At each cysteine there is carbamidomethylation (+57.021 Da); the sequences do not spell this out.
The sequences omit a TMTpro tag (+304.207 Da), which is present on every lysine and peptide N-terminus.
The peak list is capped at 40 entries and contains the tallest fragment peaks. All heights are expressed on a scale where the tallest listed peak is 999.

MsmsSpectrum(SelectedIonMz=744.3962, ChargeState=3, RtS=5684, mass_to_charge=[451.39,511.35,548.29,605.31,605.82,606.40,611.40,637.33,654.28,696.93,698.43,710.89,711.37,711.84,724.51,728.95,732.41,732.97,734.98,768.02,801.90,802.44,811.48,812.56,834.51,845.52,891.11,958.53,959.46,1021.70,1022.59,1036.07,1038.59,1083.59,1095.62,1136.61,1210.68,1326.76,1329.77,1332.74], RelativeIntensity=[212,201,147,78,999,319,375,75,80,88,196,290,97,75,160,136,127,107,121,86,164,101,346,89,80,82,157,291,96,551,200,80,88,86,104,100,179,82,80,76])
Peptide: YN(+0.98)DFLHDPLSLCK, probability 0.90
Molecular formula: C89[13C]14H157N19[15N]4O29S | Monoisotopic mass: 2230.1589 Da | Mass error: +3.5 ppm | Intensity explained: 70% | Cleavages seen: 10 of 12 | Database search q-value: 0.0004 | Precursor neutral mass: 2230.167 Da | Order taken from the database: Y1-D3
Peak assignments:
b_7²⁺	605.82
y_6	1021.70
y_2	611.40
y_4	811.48
b_5	958.53
b_9²⁺	710.89
y_1	451.39
y_6²⁺	511.35
y_6 isotope	1022.59
b_3	698.43
b_7	1210.68
y_3	724.51
b_12²⁺	891.11
b_6²⁺	548.29
b_6	1095.62
y_7	1136.61
b_5 isotope	959.46
y_4 isotope	812.56
b_4	845.52
b_8²⁺	654.28
y_8²⁺	637.33

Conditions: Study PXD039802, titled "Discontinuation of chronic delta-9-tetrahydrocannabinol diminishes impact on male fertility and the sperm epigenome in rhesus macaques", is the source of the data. Taxon: Macaca mulatta. Sample details: run type: fraction series; material: seminal fluid; mixed conditions: pre-THC, moderate THC, heavy THC and post-discontinuation samples plus pooled reference. The digest was prepared with trypsin. Note that the instrument was Orbitrap Fusion. Fragment masses are of low resolution, good to about 0.5 m/z.